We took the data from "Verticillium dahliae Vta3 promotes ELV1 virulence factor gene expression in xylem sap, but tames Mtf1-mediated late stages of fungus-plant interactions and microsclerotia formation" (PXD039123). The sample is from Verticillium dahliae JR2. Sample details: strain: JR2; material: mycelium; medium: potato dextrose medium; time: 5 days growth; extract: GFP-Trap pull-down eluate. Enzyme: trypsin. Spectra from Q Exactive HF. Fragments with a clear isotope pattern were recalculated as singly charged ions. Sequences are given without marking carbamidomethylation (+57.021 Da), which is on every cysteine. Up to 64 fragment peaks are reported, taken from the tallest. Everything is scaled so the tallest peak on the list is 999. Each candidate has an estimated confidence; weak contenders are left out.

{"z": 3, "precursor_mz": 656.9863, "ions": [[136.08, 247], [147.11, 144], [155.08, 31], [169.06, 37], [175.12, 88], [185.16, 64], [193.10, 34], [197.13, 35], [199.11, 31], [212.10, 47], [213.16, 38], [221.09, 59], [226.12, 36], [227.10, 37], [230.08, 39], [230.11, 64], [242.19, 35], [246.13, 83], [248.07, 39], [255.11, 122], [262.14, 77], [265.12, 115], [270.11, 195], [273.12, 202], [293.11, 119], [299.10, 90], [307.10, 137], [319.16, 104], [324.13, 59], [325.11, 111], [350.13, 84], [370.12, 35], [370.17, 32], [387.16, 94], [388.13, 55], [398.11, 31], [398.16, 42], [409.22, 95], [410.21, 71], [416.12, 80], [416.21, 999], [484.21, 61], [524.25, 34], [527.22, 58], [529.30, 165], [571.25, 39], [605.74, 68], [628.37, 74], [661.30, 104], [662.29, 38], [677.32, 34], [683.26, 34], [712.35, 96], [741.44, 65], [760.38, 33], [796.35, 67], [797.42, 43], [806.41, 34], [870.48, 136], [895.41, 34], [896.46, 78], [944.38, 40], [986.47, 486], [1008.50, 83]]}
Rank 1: QGSCITEEGHEIVLPGDK, probability 90%
Modifications: only the fixed ones; Molecular formula: C82H133N23O31S; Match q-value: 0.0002; Observed mass: 1967.937 Da; Residues whose order the peaks leave open: Q1-S3, C4-I5, T6-E11
Ion assignments:
147.11: y1
155.08: internal PG
169.06: b2-NH3
185.16: internal IV-CO
213.16: internal IV
248.07: internal SC
255.11: b3-H2O
262.14: y2
270.11: internal PGD
273.12: b3
319.16: y3
324.13: internal EGH
416.12: b4-NH3
416.21: y4
529.30: y5
605.74: b11-H2O++
628.37: y6
662.29: b12-H2O++
712.35: y13++
741.44: y7
760.38: y14-NH3++
944.38: b9-H2O